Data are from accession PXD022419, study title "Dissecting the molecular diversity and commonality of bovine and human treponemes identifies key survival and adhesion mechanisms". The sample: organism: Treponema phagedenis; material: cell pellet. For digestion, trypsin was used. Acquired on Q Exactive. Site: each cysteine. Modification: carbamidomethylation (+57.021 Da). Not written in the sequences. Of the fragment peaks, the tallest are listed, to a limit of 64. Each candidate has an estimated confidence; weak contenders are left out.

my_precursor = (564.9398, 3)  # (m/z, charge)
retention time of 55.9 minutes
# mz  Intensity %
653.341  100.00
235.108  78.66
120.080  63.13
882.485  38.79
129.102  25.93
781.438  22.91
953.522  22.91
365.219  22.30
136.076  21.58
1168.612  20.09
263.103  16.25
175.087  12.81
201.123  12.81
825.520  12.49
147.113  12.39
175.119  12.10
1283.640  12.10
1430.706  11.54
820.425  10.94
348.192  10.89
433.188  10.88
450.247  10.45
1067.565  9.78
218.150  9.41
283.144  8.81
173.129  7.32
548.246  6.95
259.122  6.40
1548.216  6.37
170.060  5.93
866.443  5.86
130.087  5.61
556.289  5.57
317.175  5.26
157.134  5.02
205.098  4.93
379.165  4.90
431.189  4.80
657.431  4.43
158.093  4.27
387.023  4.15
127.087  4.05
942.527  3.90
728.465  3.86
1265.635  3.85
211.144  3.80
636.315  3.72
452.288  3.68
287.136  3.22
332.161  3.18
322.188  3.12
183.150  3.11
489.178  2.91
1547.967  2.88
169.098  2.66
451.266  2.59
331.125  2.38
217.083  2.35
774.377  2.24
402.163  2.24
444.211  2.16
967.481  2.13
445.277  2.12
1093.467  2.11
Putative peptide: DFFDTNATKPYAFR
Estimated probability: 99%
Lower-ranked matches: n/a
Mods: none
Chemical formula: C79H109N19O23
Theoretical neutral mass: 1691.7944 Da
Matched intensity: 62%
Bonds covered: 11 of 13
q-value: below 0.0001
Protein match: Aldehyde dehydrogenase (ywdH, A0A0B7GU60)
Protein positions: 14-27
Order taken from the database: D1-F2, Y11-A12
Peak assignments:
immonium F: 120.080
immonium Y: 136.076
y1-NH3: 158.093
y1: 175.119
internal DT: 217.083
a2: 235.108
b2: 263.103
internal TNA: 287.136
y2: 322.188
internal DTN: 331.125
internal PYA: 332.161
internal DTNA: 402.163
y4: 556.289
y5-NH3: 636.315
y5: 653.341
y6: 781.438
y7: 882.485
y8: 953.522
y9: 1067.565
y10: 1168.612
y11-H2O: 1265.635
y11: 1283.640
y12: 1430.706
Likely co-fragmented peptide: FGVPAIVAINK/2 at m/z 564.84, with y1 147.113, b2 205.098, y4 445.277, y6 657.431, y7 728.465, y8 825.520